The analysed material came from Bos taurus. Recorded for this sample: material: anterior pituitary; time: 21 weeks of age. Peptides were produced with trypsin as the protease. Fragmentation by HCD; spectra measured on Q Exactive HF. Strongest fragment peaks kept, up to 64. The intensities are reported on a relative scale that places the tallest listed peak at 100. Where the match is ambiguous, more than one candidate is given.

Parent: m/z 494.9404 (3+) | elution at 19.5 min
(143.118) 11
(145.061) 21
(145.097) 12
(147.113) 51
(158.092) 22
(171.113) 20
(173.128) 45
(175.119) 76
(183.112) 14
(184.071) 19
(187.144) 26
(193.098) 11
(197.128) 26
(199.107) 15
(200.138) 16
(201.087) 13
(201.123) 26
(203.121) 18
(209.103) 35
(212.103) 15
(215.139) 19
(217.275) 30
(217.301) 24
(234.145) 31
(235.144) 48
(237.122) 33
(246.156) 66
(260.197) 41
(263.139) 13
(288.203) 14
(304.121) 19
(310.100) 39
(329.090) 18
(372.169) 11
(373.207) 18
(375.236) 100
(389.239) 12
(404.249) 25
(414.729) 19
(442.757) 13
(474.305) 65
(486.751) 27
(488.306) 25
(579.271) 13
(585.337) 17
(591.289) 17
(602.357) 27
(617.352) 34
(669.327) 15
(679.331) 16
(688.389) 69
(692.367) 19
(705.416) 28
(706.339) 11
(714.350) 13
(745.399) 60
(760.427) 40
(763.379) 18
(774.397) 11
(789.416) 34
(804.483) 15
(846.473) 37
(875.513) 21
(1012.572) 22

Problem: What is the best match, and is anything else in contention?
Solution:
- VYAHHAVSTLGISK (confident)

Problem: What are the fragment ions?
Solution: [(147.113, "y1"), (234.145, "y2"), (235.144, "a2"), (263.139, "b2"), (372.169, "YAH internal"), (404.249, "y4"), (679.331, "b6"), (688.389, "y7-NH3"), (692.367, "y13++"), (705.416, "y7"), (804.483, "y8"), (875.513, "y9"), (1012.572, "y10")]

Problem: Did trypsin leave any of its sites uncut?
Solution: None were missed.

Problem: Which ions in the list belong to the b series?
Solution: b2 and b6.